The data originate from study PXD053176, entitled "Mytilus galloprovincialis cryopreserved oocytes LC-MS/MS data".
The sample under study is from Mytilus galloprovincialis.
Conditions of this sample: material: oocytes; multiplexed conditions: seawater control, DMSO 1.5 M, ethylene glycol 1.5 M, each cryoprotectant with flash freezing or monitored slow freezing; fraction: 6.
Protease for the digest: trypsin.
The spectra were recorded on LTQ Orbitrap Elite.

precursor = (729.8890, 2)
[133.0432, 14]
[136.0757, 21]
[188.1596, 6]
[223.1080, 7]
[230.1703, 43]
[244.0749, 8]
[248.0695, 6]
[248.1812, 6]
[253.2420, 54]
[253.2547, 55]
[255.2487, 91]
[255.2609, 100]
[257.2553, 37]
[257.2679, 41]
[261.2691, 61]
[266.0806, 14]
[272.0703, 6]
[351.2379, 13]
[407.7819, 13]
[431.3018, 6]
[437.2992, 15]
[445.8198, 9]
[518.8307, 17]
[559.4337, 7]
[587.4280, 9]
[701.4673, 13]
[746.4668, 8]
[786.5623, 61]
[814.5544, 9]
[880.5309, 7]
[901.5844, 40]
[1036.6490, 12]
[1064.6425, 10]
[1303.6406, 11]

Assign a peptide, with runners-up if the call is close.
[TMT6plex]-K[TMT6plex]GGISYEC[Carbamidomethyl]S (prob. 0.99)

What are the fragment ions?
133.0432 → imm C(cam)
136.0757 → imm Y
230.1703 → whole tag
248.0695 → y2-H2O
266.0806 → y2
407.7819 → b4^2
559.4337 → a1
587.4280 → b1
701.4673 → b3
786.5623 → a4
814.5544 → b4
901.5844 → b5
1036.6490 → a6
1064.6425 → b6

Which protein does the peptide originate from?
ZP domain-containing protein (MGAL_10B089244, A0A8B6GJD2), residues 285 to 293; the same sequence is also encoded elsewhere (other genes: 1).

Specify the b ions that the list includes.
b1, b3, b4, b5 and b6.

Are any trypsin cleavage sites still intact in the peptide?
Count: 1. Location: after K1.